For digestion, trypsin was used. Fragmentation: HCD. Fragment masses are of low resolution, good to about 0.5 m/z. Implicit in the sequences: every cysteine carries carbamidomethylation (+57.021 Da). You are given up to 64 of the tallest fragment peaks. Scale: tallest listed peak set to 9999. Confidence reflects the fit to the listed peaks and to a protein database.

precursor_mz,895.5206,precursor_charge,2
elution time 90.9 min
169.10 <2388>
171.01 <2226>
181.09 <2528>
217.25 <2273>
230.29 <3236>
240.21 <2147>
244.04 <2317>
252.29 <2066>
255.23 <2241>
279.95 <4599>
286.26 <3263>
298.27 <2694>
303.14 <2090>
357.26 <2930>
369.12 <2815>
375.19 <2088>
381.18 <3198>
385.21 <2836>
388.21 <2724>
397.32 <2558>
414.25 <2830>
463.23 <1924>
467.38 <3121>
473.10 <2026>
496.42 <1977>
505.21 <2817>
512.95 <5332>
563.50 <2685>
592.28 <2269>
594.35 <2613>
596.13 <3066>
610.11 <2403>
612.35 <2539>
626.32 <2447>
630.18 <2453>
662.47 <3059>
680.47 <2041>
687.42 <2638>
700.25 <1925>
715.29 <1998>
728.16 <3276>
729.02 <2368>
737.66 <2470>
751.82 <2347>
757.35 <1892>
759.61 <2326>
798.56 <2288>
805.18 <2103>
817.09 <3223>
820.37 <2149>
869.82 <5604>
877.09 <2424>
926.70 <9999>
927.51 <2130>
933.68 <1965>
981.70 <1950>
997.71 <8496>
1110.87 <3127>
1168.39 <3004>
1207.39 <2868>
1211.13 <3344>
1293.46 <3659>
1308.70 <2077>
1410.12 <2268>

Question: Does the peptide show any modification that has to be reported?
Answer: The answer is no.

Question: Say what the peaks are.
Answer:
303.14  y2+ +QR
612.35  y5+ +PIV
869.82  y7+ +PC
926.70  y8+ +G
997.71  y9+ +A
1110.87  y10+ +L
1308.70  y12+ +VV
1410.12  y13+ +T
381.18  b4+
680.47  b7+ +TVV
563.50  b6-H2O+
662.47  b7-H2O+
927.51  y8+ M+1

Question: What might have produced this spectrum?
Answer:
* AIPVTVVLAGPCPIVQR | very high